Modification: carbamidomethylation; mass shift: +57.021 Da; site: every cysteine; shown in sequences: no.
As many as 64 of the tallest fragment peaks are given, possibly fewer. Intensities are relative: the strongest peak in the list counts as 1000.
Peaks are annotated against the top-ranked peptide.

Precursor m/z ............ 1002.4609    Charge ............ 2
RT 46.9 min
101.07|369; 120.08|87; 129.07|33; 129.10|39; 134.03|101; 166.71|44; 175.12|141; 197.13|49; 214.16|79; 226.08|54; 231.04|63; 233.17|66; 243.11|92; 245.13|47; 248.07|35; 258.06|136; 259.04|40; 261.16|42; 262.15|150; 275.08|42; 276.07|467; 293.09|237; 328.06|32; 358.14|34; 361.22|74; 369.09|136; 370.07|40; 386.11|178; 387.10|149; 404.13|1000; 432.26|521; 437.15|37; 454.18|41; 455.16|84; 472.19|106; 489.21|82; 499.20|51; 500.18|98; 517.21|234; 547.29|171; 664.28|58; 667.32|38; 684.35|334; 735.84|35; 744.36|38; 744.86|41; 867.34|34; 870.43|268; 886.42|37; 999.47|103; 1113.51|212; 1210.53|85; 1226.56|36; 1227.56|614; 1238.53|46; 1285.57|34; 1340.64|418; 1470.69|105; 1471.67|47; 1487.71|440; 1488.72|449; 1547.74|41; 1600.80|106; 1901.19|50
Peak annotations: y1+ +R at 175.12 | y2+ +S at 262.15 | y3+ +V at 361.22 | y4+ +A at 432.26 | y5+ +D at 547.29 | y6+ +H at 684.35 | y7+ +W at 870.43 | y8+ +E at 999.47 | y9+ +N at 1113.51 | y10+ +N at 1227.56 | y11+ +I at 1340.64 | y12+ +F at 1487.71 | y12++ at 744.36 | y13+ +I at 1600.80 | b2+ +CN(deam) at 276.07 | b3+ +Q at 404.13 | b4+ +I at 517.21 | b5+ +F at 664.28 | y2-NH3+ at 245.13 | y6-NH3+ at 667.32 | y10-NH3+ at 1210.53 | y12-NH3+ at 1470.69 | y12-NH3++ at 735.84 | b2-H2O+ at 258.06 | b2-NH3+ at 259.04 | b3-H2O+ at 386.11 | b3-NH3+ at 387.10 | b4-H2O+ at 499.20 | b4-NH3+ at 500.18 | a2+ at 248.07 | a4+ at 489.21 | int. IF-CO at 233.17 | int. IF at 261.16 | int. NNE at 358.14 | imm(Q) at 101.07 | imm(F) at 120.08 | y12++ isotope at 744.86 | y12+ isotope at 1488.72
Interpretation: CN(deam)QIFINNEWHDAVSR
How sure: 90%
Other candidates: CNQ(deam)IFINNEWHDAVSR [5%]
Positional isomers that this scan does not fully resolve.
PTMs: deamidation on N2
Monoisotopic mass: 2002.8956 Da
Mass error: +5.8 ppm
Matched intensity: 82%
Measured neutral mass: 2002.907 Da

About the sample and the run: Sample origin: Homo sapiens. The sample: clinical group: histologically normal; time: adult; material: liver; extract: basic reversed-phase peptide fractionation; method: basic reversed-phase fractionation, LTQ Orbitrap Velos; fraction: 05. Acquired with HCD fragmentation.